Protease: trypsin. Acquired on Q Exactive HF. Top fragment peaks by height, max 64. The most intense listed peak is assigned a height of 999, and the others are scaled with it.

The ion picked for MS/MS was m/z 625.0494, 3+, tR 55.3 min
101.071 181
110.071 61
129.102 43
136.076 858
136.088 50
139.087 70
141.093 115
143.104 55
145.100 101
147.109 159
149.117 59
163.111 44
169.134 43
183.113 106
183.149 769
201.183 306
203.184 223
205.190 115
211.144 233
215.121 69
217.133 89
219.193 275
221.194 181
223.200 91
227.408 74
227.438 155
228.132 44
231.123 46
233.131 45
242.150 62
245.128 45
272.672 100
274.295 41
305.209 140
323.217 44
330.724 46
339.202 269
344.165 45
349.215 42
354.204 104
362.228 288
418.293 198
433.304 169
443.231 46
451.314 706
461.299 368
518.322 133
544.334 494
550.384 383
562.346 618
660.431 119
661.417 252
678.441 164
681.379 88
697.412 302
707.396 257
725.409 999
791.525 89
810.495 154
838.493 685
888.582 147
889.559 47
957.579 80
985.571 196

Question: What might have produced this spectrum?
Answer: [iTRAQ8plex]-GVTYLFPIQVK[iTRAQ8plex] (almost certain)

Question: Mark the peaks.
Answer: 725.409 = b4; 136.076 = Imm-Y; 183.149 = PI-28 internal; 451.314 = y1; 838.493 = b5; 562.346 = b3; 544.334 = b3-18; 550.384 = y2; 461.299 = b2; 697.412 = a4; 362.228 = b1; 339.202 = PIQ internal; 707.396 = b4-18; 661.417 = y3-17; 211.144 = PI internal; 985.571 = b6; 101.071 = Imm-Q; 433.304 = a2; 678.441 = y3; 810.495 = a5; 888.582 = y5; 305.209 = cleaved tag; 518.322 = y6(2+); 660.431 = y3-18; 217.133 = FP-28 internal; 791.525 = y4; 242.150 = IQ internal; 245.128 = FP internal; 228.132 = QV internal

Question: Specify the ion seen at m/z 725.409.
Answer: You are looking at b4 at m/z 725.409, which corresponds to the first 4 residues (GVTY), charge 1+.

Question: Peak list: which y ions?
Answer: y1, y2, y3, y4, y5 and y6.

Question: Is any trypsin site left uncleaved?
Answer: Count: 0.